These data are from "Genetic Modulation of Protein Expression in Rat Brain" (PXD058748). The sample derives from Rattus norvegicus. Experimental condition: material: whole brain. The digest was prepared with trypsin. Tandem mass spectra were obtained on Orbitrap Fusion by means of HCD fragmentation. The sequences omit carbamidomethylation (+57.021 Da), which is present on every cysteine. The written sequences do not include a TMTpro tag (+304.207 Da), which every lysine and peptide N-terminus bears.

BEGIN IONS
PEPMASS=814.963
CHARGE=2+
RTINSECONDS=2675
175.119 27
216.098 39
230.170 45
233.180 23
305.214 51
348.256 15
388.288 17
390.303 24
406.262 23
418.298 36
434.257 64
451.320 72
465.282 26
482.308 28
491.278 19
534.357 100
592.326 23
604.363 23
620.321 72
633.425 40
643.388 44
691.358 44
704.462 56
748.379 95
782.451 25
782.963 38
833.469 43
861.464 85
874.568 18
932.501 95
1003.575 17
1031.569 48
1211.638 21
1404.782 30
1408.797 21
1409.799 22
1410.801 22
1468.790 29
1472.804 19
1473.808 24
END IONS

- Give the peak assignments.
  [(534.357, "y2-CH4SO+"), (748.379, "b5+"), (932.501, "b7+"), (861.464, "b6+"), (620.321, "b3+"), (451.320, "y1+"), (434.257, "b1+"), (704.462, "y4-CH4SO+"), (305.214, "intact tag"), (1031.569, "b8+"), (691.358, "b4+"), (833.469, "a6+"), (633.425, "y3-CH4SO+"), (782.963, "parent-CH4SO++"), (592.326, "a3+"), (406.262, "a1+"), (491.278, "b2+"), (874.568, "y6-CH4SO+"), (1003.575, "a8+")]

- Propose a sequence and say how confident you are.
  EGEAGIAVM[Oxidation]K, 99%

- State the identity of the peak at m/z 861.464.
  m/z 861.464 corresponds to b6+, i.e. the first 6 residues (EGEAGI), charge 1+.

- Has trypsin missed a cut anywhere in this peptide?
  Zero.

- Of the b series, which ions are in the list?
  b1, b2, b3, b4, b5, b6, b7 and b8.